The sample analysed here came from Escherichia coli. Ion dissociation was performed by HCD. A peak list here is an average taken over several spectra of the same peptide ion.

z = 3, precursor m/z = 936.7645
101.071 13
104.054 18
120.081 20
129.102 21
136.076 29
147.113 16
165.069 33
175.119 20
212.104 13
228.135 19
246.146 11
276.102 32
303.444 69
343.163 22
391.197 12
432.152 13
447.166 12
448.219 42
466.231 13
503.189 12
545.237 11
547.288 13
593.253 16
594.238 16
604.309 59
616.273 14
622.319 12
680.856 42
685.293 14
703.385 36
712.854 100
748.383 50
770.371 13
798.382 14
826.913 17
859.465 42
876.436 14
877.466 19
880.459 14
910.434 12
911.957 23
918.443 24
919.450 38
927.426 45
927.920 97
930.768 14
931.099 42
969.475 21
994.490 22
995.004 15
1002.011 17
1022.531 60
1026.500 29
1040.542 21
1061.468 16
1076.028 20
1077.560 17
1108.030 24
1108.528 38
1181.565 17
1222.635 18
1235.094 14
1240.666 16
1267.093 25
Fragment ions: 175.119 (y(1)), 712.854 (y(11)²⁺), 770.371 (y(12)²⁺), 826.913 (y(13)²⁺), 876.436 (y(14)²⁺), 911.957 (y(15)²⁺), 969.475 (y(16)²⁺), 1026.500 (y(17)²⁺), 1108.030 (y(18)²⁺), 1181.565 (y(19)²⁺), 1267.093 (y(21)²⁺), 276.102 (b(2)), 447.166 (b(4)), 594.238 (b(5)), 680.856 (y(11)-CH4SO²⁺), 994.490 (y(17)-CH4SO²⁺), 1076.028 (y(18)-CH4SO²⁺), 1235.094 (y(21)-CH4SO²⁺), 212.104 (b(2)-CH4SO), 930.768 (p-H2O³⁺), 931.099 (p-NH3³⁺), 101.071 (imm. Q), 104.054 (imm. M), 120.081 (imm. F), 136.076 (imm. Y), 995.004 (y(17)-CH4SO²⁺ M+1), 1108.528 (y(18)²⁺ M+1)
Best candidate: M[Oxidation]QGNFYNDAVIDPYMLERAEIM[Oxidation]R
Certainty: tentative
Next best: M[Oxidation]QGNFYNDAVIDPYM[Oxidation]LERAEIMR [tentative]
The fragments leave the site open.